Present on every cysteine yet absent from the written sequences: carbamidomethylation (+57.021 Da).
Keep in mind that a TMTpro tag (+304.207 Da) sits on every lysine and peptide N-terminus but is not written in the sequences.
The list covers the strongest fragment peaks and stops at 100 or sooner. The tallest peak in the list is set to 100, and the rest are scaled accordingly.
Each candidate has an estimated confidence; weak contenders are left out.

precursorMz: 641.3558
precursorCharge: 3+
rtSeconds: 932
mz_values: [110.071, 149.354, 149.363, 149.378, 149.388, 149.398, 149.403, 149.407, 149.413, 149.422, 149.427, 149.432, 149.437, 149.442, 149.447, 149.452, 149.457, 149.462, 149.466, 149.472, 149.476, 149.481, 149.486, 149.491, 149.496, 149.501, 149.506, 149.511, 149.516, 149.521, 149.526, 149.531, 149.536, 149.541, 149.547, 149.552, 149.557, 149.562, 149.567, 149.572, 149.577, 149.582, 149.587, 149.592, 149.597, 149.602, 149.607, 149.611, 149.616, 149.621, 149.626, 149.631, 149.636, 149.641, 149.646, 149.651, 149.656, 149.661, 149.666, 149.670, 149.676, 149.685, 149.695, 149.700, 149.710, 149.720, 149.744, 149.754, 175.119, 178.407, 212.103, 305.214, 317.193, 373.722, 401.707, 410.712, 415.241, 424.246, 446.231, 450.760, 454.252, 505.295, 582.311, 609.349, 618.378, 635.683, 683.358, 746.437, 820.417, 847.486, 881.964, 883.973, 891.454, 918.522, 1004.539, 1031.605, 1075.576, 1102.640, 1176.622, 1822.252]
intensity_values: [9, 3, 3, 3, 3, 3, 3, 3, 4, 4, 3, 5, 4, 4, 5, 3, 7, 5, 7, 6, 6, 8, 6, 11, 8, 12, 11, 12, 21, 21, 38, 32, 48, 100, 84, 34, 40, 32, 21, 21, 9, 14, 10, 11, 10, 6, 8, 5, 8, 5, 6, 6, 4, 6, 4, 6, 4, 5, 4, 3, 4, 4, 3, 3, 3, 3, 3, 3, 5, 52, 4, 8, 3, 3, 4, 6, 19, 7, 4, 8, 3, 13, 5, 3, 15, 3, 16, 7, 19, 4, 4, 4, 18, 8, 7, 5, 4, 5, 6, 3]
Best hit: AELQTALAHTQHAAR [0.99]
PTMs: only the fixed ones
Monoisotopic mass: 1921.0454 Da
Bonds covered: 12 of 14
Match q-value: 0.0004
Peak annotations:
- 110.071: immonium H
- 175.119: y1+
- 305.214: cleaved tag
- 317.193: y3+
- 401.707: y7-H2O++
- 410.712: y7++
- 446.231: y8++
- 454.252: y4+
- 505.295: b2+
- 582.311: y5+
- 618.378: b3+
- 635.683: precursor-NH3+++
- 683.358: y6+
- 746.437: b4+
- 820.417: y7+
- 847.486: b5+
- 891.454: y8+
- 918.522: b6+
- 1004.539: y9+
- 1031.605: b7+
- 1075.576: y10+
- 1102.640: b8+
- 1176.622: y11+

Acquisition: The sample derives from Homo sapiens. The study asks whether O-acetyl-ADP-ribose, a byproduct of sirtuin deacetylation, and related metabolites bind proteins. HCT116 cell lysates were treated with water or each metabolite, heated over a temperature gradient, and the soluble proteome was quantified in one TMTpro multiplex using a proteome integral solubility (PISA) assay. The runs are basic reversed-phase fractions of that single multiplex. The proteins had been digested by trypsin. The measurements used Orbitrap Fusion Lumos as the mass spectrometer and HCD for fragmentation.